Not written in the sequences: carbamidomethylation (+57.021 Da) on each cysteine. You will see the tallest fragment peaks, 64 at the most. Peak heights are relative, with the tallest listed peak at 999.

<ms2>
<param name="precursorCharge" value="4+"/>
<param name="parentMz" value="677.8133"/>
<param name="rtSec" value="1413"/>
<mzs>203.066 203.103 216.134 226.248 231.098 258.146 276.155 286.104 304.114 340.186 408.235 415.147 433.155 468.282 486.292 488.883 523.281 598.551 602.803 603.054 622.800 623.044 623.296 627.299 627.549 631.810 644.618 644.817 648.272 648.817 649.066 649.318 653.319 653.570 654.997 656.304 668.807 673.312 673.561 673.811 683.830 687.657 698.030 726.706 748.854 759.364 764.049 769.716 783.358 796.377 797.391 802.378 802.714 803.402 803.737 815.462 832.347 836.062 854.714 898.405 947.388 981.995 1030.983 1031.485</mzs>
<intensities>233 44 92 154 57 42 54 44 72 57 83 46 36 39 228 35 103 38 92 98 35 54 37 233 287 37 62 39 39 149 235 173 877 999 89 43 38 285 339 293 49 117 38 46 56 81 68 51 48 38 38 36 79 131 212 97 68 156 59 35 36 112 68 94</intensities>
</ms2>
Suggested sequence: SDTESKPLEKEHS(ph)DTESNKPLEK
Reliability: 90%
Modified residues: phosphorylation on S13
Molecular formula: C109H179N30O48P
Theoretical neutral mass: 2707.2226 Da
Error: +0.6 ppm
Matched intensity: 74%
Bond coverage: 10 of 22
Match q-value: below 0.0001
Neutral mass: 2707.224 Da
Residues whose order the peaks leave open: S1-D2, S5-K6, P7-E11, H12-D14, T15-E16, S17-K19, P20-L21
Ions assigned: {"203.07": "b(2)", "203.10": "int TE-CO", "216.13": "int SK", "231.10": "int TE", "258.15": "y(2)-H2O", "276.16": "y(2)", "286.10": "b(3)-H2O", "304.11": "b(3)", "340.19": "int PLE", "408.24": "y(7)²⁺", "415.15": "b(4)-H2O", "433.16": "b(4)", "468.28": "y(4)-H2O", "486.29": "y(4)", "488.88": "y(12)³⁺", "523.28": "y(9)²⁺", "622.80": "b(11)²⁺", "623.30": "b(11)²⁺ isotope", "627.30": "y(21)⁴⁺", "627.55": "y(21)⁴⁺ isotope", "653.32": "parent-H3PO4⁴⁺", "653.57": "parent-H3PO4⁴⁺ isotope", "673.31": "parent-H2O⁴⁺", "673.56": "parent-NH3⁴⁺", "673.81": "parent-NH3⁴⁺ isotope", "683.83": "y(12)-H3PO4²⁺", "687.66": "y(17)³⁺", "759.36": "y(19)³⁺", "783.36": "b(14)-H3PO4²⁺", "802.38": "y(20)³⁺", "802.71": "y(20)³⁺ isotope", "815.46": "y(7)", "832.35": "b(14)²⁺", "836.06": "y(21)³⁺", "854.71": "b(22)³⁺", "898.41": "b(16)-H3PO4²⁺", "947.39": "b(16)²⁺", "982.00": "y(17)-H3PO4²⁺", "1030.98": "y(17)²⁺", "1031.49": "y(17)²⁺ isotope"}

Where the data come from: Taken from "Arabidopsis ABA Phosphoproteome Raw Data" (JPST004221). In terms of species, the sample is from Arabidopsis thaliana. The sample: strain: Col-0; genotype: wild type; material: shoot; treatment: abscisic acid (ABA); dose: 50 µM; time: 90 min; extract: phosphopeptide enrichment (HAMMOC). Digested with trypsin. Fragmentation by HCD; spectra measured on Q Exactive.